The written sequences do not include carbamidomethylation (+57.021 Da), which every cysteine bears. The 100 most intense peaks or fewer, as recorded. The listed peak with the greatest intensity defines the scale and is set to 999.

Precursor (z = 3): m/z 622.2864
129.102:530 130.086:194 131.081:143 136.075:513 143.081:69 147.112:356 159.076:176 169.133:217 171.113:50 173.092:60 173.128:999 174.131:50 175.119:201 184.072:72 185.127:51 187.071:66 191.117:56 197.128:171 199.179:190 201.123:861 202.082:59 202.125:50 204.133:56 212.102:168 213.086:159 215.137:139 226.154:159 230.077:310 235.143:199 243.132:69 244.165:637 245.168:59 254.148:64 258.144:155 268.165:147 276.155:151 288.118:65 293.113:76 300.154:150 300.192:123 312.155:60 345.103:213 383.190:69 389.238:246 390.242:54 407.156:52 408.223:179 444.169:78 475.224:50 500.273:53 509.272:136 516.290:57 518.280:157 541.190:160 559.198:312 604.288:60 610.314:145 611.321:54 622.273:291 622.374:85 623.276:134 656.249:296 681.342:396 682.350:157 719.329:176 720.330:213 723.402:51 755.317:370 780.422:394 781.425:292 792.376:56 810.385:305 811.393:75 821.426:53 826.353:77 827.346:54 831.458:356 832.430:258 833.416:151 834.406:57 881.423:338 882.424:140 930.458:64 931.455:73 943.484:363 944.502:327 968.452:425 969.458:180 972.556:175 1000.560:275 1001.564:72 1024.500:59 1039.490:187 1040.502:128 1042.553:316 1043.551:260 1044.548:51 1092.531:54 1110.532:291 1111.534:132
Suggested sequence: NDDVDPVAASAEYELEK
Estimated probability: 99%
Precursor mass error: -0.0 ppm
Protein: Neurabin-1 (Ppp1r9a, H3BJD6)
Residues: 480-496
Protein's organism: Mus musculus
Observed mass: 1863.837 Da
Stretches of unproven order: N1-D2
Explained peaks: y1-H2O at 129.102, y1-NH3 at 130.086, imm Y at 136.075, y1 at 147.112, a2 at 202.082, b2 at 230.077, y2-H2O at 258.144, int(PVA) at 268.165, y2 at 276.155, int(SAE) at 288.118, int(VDP) at 312.155, b3 at 345.103, int(DPVA) at 383.190, y3 at 389.238, y3 isotope at 390.242, b4 at 444.169, y4-H2O at 500.273, y4 at 518.280, b5-H2O at 541.190, b5 at 559.198, b6 at 656.249, y5 at 681.342, y5 isotope at 682.350, b7 at 755.317, y6-H2O at 792.376, y6 at 810.385, y6 isotope at 811.393, b8 at 826.353, y7 at 881.423, y7 isotope at 882.424, y8 at 968.452, y8 isotope at 969.458, y9 at 1039.490, y9 isotope at 1040.502, y10 at 1110.532, y10 isotope at 1111.534

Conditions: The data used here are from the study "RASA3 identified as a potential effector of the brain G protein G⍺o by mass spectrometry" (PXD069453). Species: Mus musculus. Experimental condition: material: whole brain lysate immunoprecipitate; treatment: anti-Gαo IP, GTPγS; dose: 100 µM nucleotide; extract: gel plug in-gel tryptic digest. Protease used: trypsin. Spectra were recorded on Q Exactive Plus using HCD fragmentation.